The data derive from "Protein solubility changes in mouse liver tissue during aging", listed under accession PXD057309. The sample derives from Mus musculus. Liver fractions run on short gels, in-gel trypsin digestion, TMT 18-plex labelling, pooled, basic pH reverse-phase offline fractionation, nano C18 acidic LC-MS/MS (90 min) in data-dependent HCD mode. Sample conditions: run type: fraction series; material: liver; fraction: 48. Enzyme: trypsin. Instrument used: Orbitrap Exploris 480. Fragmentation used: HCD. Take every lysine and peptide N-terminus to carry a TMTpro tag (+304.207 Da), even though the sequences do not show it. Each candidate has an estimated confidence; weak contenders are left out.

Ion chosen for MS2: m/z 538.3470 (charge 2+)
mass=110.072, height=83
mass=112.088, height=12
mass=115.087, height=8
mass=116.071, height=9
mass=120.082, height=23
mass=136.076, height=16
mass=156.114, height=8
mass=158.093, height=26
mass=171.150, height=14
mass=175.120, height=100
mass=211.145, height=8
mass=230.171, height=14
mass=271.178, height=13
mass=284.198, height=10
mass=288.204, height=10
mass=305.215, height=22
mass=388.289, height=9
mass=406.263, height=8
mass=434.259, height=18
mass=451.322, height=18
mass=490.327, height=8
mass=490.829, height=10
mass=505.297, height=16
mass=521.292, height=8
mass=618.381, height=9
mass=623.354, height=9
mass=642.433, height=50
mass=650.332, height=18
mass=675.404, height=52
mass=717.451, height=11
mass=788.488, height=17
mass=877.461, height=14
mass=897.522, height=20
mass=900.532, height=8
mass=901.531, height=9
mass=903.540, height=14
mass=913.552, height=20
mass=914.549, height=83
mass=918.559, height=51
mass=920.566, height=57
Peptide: EALGLLR - 0.99
Precursor error: +6.7 ppm
Protein match: Zinc finger protein 444 (Zfp444, Q3TDV8)
Location: 41-47
Species: Mus musculus
Observed mass: 1074.679 Da
Stretches of unproven order: none
Ion assignments:
- y1, 175.120
- y2, 288.204
- y6, 642.433
- b1, 434.259
- b2, 505.297
- b3, 618.381
- b4, 675.404
- b5, 788.488
- y1-NH3, 158.093
- y2-NH3, 271.178
- a1, 406.263
- int(LGL), 284.198
- immonium R-NH3, 112.088
- tag ion, 305.215